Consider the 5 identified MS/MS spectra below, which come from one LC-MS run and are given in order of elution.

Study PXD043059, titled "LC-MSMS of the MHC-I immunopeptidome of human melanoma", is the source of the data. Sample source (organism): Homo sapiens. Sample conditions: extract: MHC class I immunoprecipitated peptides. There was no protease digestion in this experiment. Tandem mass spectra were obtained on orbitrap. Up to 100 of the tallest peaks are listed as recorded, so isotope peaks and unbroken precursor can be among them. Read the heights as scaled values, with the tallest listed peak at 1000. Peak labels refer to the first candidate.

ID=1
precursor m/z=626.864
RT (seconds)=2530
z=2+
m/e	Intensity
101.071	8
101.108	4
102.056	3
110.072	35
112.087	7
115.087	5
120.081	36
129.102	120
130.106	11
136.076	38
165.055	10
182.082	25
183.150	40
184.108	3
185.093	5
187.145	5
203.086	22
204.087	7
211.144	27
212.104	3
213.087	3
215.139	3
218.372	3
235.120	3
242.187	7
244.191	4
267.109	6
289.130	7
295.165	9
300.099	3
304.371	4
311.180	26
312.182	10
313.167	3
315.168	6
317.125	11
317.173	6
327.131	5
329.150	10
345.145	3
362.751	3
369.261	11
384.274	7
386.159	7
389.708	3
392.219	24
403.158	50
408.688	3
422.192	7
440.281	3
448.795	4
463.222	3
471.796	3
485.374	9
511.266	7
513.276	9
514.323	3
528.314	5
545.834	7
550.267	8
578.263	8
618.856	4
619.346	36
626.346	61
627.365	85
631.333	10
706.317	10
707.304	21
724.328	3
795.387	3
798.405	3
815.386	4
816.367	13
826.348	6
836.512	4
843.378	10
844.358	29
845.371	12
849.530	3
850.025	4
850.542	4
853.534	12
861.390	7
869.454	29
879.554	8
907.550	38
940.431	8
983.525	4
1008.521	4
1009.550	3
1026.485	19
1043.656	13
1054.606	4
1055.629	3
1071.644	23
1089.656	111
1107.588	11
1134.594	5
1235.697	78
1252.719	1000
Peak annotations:
| m/z | ion |
|---|---|
| 101.11 | a1 |
| 102.06 | E immonium |
| 112.09 | R-NH3 immonium |
| 120.08 | F immonium |
| 136.08 | Y immonium |
| 182.08 | y1 |
| 211.14 | b2-NH3 |
| 329.15 | y2 |
| 362.75 | b6²⁺ |
| 384.27 | b3 |
| 513.28 | y8²⁺ |
| 836.51 | b7-NH3 |
| 853.53 | b7 |
| 869.45 | y7 |
| 907.55 | b8-NH3 |
| 1008.52 | y8-NH3 |
| 1071.64 | b9 |
| 1107.59 | y9-NH3 |
| 1252.72 | precursor |
Candidate sequences:
- KVRALREAFY | 0.90
Neutral mass: 1251.713 Da

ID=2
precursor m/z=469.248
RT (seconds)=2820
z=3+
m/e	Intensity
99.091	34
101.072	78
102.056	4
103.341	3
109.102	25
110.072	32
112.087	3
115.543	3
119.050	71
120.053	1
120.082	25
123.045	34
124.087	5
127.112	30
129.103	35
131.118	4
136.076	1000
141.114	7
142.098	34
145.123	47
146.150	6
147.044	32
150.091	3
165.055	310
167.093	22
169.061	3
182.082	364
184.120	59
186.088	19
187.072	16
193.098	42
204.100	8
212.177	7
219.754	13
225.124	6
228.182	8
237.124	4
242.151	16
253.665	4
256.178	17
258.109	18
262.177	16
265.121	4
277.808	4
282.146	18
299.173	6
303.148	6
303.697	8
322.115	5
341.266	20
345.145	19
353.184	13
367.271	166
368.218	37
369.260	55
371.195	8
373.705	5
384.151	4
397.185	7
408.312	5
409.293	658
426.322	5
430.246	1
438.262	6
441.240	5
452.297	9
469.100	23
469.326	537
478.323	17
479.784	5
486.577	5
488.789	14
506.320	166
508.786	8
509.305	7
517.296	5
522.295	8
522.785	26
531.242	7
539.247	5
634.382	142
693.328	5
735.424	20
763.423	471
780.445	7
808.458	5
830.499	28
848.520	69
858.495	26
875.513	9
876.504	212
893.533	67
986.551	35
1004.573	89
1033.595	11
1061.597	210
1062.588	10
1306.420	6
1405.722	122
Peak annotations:
| m/z | ion |
|---|---|
| 101.07 | Q immonium |
| 102.06 | E immonium |
| 110.07 | H immonium |
| 112.09 | R-NH3 immonium |
| 136.08 | Y immonium |
| 182.08 | y1 |
| 186.09 | internal QG |
| 228.18 | a2 |
| 242.15 | internal LQ |
| 253.67 | b4²⁺ |
| 256.18 | b2 |
| 258.11 | internal QE |
| 299.17 | internal LQG |
| 341.27 | a3 |
| 345.15 | y2 |
| 353.18 | internal QEL-H2O |
| 369.26 | b3 |
| 371.20 | internal QEL |
| 373.71 | b6-NH3²⁺ |
| 430.25 | b7-NH3²⁺ |
| 478.32 | a4 |
| 506.32 | b4 |
| 522.30 | b9-H2O²⁺ |
| 522.79 | b9-NH3²⁺ |
| 634.38 | b5 |
| 735.42 | a6 |
| 763.42 | b6 |
| 858.50 | b7-H2O |
| 876.50 | b7 |
| 986.55 | b8-H2O |
| 1004.57 | b8 |
| 1033.60 | a9 |
| 1061.60 | b9 |
| 1405.72 | precursor |
Candidate sequences:
- RVLHQELQGYY | 0.99
Protein: Angiomotin-like protein 1 (AMOTL1, Q8IY63); Location: 453-463; Neutral mass: 1404.722 Da

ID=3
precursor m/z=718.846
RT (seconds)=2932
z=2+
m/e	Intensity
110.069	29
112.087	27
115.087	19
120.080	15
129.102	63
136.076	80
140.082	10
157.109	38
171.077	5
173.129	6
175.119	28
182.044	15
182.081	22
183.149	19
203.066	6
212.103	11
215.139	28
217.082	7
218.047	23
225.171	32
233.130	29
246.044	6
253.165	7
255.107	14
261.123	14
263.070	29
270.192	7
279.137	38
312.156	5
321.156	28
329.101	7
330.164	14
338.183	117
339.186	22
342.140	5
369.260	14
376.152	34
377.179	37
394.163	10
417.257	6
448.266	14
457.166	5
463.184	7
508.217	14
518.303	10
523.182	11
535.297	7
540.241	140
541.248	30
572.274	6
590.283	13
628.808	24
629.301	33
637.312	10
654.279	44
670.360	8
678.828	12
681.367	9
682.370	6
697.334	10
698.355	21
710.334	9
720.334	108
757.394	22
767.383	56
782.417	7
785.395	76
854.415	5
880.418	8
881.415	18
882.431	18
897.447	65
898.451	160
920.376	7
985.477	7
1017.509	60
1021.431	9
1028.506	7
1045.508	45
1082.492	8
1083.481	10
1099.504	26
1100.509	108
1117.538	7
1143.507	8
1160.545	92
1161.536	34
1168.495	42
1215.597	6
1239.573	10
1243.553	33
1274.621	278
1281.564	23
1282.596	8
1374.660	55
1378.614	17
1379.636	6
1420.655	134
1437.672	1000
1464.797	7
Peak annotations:
| m/z | ion |
|---|---|
| 112.09 | R-NH3 immonium |
| 120.08 | F immonium |
| 136.08 | Y immonium |
| 182.08 | y1 |
| 253.17 | b2-NH3 |
| 270.19 | b2 |
| 321.16 | y2-NH3 |
| 338.18 | y2 |
| 339.19 | y2 M+1 |
| 417.26 | b3 |
| 518.30 | b4 |
| 540.24 | y4 |
| 541.25 | y4 M+1 |
| 681.37 | b5 |
| 682.37 | b5 M+1 |
| 710.33 | precursor-NH3²⁺ |
| 782.42 | b6 |
| 880.42 | b7-NH3 |
| 897.45 | b7 |
| 1099.50 | b9 |
Candidate sequences:
- RIFTYTDSDRY | 0.90
Protein: Tectonic-like complex member MKS1 (MKS1, Q9NXB0); Location: 124-134; Neutral mass: 1435.677 Da

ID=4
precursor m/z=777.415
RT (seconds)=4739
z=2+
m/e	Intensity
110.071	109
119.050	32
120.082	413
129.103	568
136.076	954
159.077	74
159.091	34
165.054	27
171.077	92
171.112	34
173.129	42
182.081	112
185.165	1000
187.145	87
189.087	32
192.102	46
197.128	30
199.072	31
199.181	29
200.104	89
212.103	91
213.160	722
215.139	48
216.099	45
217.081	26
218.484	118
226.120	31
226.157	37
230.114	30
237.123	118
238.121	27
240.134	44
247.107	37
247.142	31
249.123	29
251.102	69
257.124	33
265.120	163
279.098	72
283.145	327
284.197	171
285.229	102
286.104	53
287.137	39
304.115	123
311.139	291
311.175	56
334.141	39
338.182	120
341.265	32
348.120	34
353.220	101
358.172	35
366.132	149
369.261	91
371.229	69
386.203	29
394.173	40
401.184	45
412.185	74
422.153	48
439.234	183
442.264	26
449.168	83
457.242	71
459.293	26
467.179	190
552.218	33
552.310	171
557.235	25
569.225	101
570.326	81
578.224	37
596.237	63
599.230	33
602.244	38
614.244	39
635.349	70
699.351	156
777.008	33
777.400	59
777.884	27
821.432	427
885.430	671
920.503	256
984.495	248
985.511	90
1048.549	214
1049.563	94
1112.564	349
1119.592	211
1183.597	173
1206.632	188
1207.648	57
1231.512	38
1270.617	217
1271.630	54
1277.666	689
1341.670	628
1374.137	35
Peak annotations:
| m/z | ion |
|---|---|
| 136.08 | Y immonium |
| 159.08 | internal AS |
| 159.09 | W immonium |
| 171.11 | internal VA |
| 182.08 | y1 |
| 185.17 | a2 |
| 187.15 | internal IT-CO |
| 197.13 | internal IT-H2O |
| 200.10 | internal AQ |
| 212.10 | internal ASA-H2O |
| 213.16 | b2 |
| 215.14 | internal IT |
| 230.11 | internal ASA |
| 284.20 | b3 |
| 287.14 | internal SAQ |
| 338.18 | y2 |
| 353.22 | b4-H2O |
| 358.17 | internal ASAQ |
| 371.23 | b4 |
| 386.20 | internal SAQV |
| 439.23 | y3 |
| 442.26 | b5 |
| 552.31 | y4 |
| 570.33 | b6 |
| 635.35 | y5-CH4SO |
| 699.35 | y5 |
| 821.43 | y6-CH4SO |
| 885.43 | y6 |
| 920.50 | y7-CH4SO |
| 984.50 | y7 |
| 1112.56 | y8 |
| 1119.59 | y9-CH4SO |
| 1183.60 | y9 |
| 1206.63 | y10-CH4SO |
| 1270.62 | y10 |
| 1271.63 | y10 M+1 |
| 1277.67 | y11-CH4SO |
| 1341.67 | y11 |
Candidate sequences:
- IVASAQVWM[+15.9949]ITRY | 0.99
Protein: BOS complex subunit TMEM147 (TMEM147, Q9BVK8); Location: 147-159; Neutral mass: 1552.815 Da

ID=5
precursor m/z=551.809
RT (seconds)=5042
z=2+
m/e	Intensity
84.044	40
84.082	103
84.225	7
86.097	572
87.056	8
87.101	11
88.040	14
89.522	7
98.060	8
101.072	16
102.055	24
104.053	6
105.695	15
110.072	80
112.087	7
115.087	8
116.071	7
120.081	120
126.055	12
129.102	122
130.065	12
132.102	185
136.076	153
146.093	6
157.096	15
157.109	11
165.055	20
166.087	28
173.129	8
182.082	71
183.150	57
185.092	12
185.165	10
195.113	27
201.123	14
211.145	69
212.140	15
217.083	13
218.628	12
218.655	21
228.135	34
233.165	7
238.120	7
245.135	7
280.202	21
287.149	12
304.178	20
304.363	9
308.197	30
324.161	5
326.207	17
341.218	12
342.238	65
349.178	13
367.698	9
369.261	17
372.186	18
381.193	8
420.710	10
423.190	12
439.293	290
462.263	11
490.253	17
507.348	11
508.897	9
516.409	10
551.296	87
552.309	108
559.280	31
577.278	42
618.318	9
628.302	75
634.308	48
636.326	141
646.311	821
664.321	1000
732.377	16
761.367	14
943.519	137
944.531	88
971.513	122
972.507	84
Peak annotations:
| m/z | ion |
|---|---|
| 86.10 | L/I immonium |
| 87.10 | L/I immonium M+1 |
| 112.09 | R-NH3 immonium |
| 120.08 | F immonium |
| 132.10 | y1 |
| 157.10 | internal SP-CO |
| 183.15 | internal PL-CO |
| 185.09 | internal SP |
| 195.11 | internal PP |
| 211.15 | internal PL |
| 287.15 | b2-NH3 |
| 304.18 | b2 |
| 308.20 | internal PPL |
| 342.24 | y3 |
| 372.19 | b6-H2O²⁺ |
| 381.19 | b6²⁺ |
| 420.71 | b7-H2O²⁺ |
| 439.29 | y4 |
| 462.26 | a3 |
| 490.25 | b3 |
| 559.28 | b4-H2O |
| 577.28 | b4 |
| 636.33 | a5 |
| 646.31 | b5-H2O |
| 664.32 | b5 |
| 761.37 | b6 |
| 943.52 | a8 |
| 971.51 | b8 |
Candidate sequences:
- RFWSSPPLL | 0.99
Protein: Transcriptional enhancer factor TEF-5 (TEAD3, Q99594); Location: 160-168; Neutral mass: 1101.603 Da